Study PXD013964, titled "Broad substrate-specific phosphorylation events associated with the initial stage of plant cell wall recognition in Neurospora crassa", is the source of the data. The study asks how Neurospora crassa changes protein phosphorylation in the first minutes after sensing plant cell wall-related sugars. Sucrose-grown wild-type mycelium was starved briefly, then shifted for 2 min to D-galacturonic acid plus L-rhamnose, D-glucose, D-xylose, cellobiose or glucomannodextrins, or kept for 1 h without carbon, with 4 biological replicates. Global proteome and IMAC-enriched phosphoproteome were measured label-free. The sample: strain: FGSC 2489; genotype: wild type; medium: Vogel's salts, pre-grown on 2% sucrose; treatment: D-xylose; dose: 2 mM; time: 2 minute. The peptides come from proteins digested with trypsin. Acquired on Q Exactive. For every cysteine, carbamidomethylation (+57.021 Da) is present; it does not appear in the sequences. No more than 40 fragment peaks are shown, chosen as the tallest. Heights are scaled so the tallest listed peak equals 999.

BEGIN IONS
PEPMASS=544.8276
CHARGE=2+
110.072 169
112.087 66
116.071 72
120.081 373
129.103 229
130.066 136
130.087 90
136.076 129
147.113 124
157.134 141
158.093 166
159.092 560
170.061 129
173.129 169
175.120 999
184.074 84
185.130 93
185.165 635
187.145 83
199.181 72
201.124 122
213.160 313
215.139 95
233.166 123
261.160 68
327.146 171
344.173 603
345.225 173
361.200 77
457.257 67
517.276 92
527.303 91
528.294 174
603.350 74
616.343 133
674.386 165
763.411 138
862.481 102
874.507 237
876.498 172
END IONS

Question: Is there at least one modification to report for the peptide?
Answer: Modifications to report: none.

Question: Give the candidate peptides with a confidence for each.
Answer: LVLFVGDGLR - 99%

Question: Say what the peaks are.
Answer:
175.120,y1
345.225,y3
517.276,y5
616.343,y6
763.411,y7
876.498,y8
213.160,b2
158.093,y1-NH3
185.165,a2
233.166,int. LF-CO
261.160,int. LF
112.087,R-NH3 immonium
120.081,F immonium

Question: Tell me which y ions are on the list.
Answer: y1, y3, y5, y6, y7 and y8.

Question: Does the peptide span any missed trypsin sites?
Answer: None.

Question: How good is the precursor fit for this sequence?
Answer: Error in ppm: +1.5 (calculated m/z 544.8268).